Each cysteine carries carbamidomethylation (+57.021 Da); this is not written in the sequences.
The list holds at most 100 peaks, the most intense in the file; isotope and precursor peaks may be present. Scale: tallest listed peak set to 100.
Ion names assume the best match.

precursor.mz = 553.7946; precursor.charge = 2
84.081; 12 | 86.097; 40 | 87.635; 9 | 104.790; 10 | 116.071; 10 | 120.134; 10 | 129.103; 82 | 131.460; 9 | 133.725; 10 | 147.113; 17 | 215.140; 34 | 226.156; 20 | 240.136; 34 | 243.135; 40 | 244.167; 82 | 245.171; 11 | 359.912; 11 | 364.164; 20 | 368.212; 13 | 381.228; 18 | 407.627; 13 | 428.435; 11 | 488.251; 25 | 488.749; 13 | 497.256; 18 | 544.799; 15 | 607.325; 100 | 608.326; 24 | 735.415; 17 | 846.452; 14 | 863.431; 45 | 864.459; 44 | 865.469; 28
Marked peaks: 147.113 [y1] | 244.167 [y2] | 381.228 [y3] | 607.325 [y5] | 735.415 [y6] | 368.212 [y6^2] | 864.459 [y7] | 497.256 [y8^2] | 243.135 [b2] | 863.431 [b7] | 129.103 [y1-H2O] | 226.156 [y2-H2O] | 846.452 [y7-H2O] | 488.251 [y8-H2O^2] | 215.140 [a2] | 544.799 [precursor-H2O^2] | 364.164 [int PEH] | 84.081 [immonium K-NH3] | 86.097 [immonium L/I] | 245.171 [y2 13C] | 488.749 [y8-H2O^2 13C] | 608.326 [y5 13C] | 865.469 [y7 13C]
Rank 1: IEEKPEHPK
Reliability: almost certain
Alternatives: none close
Modified residues: none
Formula: C49H79N13O16
Calculated mass: 1105.5768 Da
Error: -1.9 ppm
Intensity explained: 85%
Bonds covered: 7 of 8
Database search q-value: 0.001
Precursor neutral mass: 1105.575 Da
Specificity: one end was not made by the enzyme

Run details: The sample was prepared from Prevotella intermedia ATCC 25611 = DSM 20706. Recorded for this sample: strain: ATCC 25611; medium: brain-heart infusion and tryptic soy broth with hemin, vitamin K and cysteine; time: 24 h growth. The proteins had been digested by trypsin. For these measurements the instrument was Orbitrap Fusion Lumos.